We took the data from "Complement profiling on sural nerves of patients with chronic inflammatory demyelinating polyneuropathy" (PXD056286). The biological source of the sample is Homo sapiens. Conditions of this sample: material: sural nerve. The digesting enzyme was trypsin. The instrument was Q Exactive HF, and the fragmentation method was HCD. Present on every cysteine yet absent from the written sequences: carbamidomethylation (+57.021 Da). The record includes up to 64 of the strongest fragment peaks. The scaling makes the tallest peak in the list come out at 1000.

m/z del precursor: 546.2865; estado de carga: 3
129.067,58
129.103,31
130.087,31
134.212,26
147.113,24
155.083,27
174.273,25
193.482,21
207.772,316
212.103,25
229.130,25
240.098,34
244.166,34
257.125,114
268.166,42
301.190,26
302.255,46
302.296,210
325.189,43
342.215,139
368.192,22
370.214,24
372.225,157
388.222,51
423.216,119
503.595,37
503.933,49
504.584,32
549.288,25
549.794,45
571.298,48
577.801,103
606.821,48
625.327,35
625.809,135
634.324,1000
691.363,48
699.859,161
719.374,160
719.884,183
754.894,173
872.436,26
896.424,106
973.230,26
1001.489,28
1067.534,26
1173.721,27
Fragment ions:
147.113  y1 +K
634.324  y11^2+
423.216  y11^3+
754.894  y13^2+ +QL
257.125  b2 +QQ
370.214  b3 +L
129.103  y1-18
130.087  y1-17
625.327  y11-18^2+
625.809  y11-17^2+
240.098  b2-17
606.821  b10-17^2+
229.130  a2
342.215  a3
Matches:
* QQLQMEVKMLSSSK | 0.90
Elemental formula: C68H121N19O23S2 | Error: +3.2 ppm | Intensity explained: 46% | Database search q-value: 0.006 | Source protein: Ski-like protein (SKIL, P12757) | Location: 553-566 | Protein's organism: Homo sapiens | Observed mass: 1635.838 Da